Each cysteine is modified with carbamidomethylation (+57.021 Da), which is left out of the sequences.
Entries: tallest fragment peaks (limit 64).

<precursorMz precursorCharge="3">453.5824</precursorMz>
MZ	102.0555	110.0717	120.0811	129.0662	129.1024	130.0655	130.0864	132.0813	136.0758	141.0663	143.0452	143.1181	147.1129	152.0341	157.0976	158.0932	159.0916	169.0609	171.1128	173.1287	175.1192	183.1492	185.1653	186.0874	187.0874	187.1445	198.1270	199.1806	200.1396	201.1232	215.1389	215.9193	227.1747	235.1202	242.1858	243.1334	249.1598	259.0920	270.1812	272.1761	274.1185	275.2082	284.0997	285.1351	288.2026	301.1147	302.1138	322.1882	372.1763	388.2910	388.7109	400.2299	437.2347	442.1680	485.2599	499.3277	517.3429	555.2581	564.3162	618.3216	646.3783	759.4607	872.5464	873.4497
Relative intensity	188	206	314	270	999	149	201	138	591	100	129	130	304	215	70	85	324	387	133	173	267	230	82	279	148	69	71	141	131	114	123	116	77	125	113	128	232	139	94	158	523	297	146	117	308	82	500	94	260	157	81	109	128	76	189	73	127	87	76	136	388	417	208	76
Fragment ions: 147.1129 -> y1 | 275.2082 -> y2 | 388.2910 -> y3 | 646.3783 -> y5 | 759.4607 -> y6 | 872.5464 -> y7 | 186.0874 -> b2 | 301.1147 -> b3 | 129.1024 -> y1-H2O | 130.0864 -> y1-NH3 | 499.3277 -> y4-H2O | 169.0609 -> b2-NH3 | 158.0932 -> a2 | 372.1763 -> internal-IEE | 485.2599 -> internal-IIEE | 102.0555 -> Imm-E | 159.0916 -> Imm-W
Peptide: GQDWIIEEIKK
Certainty: 99%
Lower-ranked matches: none found
Modified residues: none; Molecular formula: C62H99N15O19; Monoisotopic mass: 1357.7242 Da; Error: +0.9 ppm; Matched intensity: 38%; Backbone bonds with an ion: 8 of 10; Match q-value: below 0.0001; Protein match: NADH dehydrogenase [ubiquinone] flavoprotein 1, mitochondrial (EmuJ_000366000, A0A068XW09); Residues: 72-82; Organism: Echinococcus multilocularis; Precursor neutral mass: 1357.725 Da

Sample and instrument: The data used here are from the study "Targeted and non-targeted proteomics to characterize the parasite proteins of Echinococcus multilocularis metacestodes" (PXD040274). The sample was prepared from Echinococcus multilocularis. The sample: material: metacestode vesicle tissue; method: nanoLC C18, Q Exactive, data-dependent label-free. Digest: trypsin. How were the ions fragmented? By HCD.